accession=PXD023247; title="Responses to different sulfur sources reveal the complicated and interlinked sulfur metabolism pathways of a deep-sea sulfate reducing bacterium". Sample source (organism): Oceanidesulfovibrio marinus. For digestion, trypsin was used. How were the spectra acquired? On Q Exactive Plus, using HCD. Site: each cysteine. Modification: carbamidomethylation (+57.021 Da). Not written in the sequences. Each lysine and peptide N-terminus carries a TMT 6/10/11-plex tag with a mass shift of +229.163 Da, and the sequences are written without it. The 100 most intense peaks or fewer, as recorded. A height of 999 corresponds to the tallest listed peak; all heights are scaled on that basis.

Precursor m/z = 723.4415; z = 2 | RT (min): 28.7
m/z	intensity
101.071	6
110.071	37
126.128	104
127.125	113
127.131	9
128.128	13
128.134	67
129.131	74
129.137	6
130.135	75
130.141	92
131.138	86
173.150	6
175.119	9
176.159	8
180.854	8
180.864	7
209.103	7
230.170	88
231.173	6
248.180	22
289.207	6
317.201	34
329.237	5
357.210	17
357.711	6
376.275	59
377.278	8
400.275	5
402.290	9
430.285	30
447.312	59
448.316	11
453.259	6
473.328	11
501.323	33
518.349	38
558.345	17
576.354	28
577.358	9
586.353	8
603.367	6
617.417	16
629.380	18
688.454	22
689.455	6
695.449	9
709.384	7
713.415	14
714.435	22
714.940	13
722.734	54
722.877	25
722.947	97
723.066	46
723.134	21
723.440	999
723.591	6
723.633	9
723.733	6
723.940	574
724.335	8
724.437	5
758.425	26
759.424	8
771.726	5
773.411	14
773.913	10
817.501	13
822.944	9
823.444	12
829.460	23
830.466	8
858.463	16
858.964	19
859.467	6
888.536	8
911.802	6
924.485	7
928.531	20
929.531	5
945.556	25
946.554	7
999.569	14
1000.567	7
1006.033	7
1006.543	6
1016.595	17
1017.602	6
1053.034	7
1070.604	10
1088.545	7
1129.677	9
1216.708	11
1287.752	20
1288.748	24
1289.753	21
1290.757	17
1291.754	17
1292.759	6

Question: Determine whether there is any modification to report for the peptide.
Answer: No, nothing to report.

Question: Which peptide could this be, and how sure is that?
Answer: SLAGAEAVAAK, 0.99

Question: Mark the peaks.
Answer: 376.275 -> y1 +K; 447.312 -> y2 +A; 518.349 -> y3 +A; 617.417 -> y4 +V; 688.454 -> y5 +A; 817.501 -> y6 +E; 888.536 -> y7 +A; 945.556 -> y8 +G; 1016.595 -> y9 +A; 1129.677 -> y10 +L; 317.201 -> b1 +S; 430.285 -> b2 +L; 501.323 -> b3 +A; 558.345 -> b4 +G; 629.380 -> b5 +A; 758.425 -> b6 +E; 829.460 -> b7 +A; 928.531 -> b8 +V; 999.569 -> b9 +A; 1070.604 -> b10 +A; 289.207 -> a1; 402.290 -> a2; 473.328 -> a3; 714.435 -> parent-H2O 2+; 723.440 -> parent 2+; 230.170 -> cleaved tag; 126.128 -> reporter ion; 127.125 -> reporter ion; 127.131 -> reporter ion; 128.128 -> reporter ion; 128.134 -> reporter ion; 129.131 -> reporter ion; 129.137 -> reporter ion; 130.135 -> reporter ion; 130.141 -> reporter ion; 131.138 -> reporter ion; 231.173 -> cleaved tag iso1; 377.278 -> y1 iso1; 448.316 -> y2 iso1; 689.455 -> y5 iso1; 714.940 -> parent-H2O 2+ iso1; 759.424 -> b6 iso1; 830.466 -> b7 iso1; 929.531 -> b8 iso1; 946.554 -> y8 iso1; 1000.567 -> b9 iso1; 1017.602 -> y9 iso1

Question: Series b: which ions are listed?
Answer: b1, b2, b3, b4, b5, b6, b7, b8, b9 and b10.

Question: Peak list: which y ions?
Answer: y1, y2, y3, y4, y5, y6, y7, y8, y9 and y10.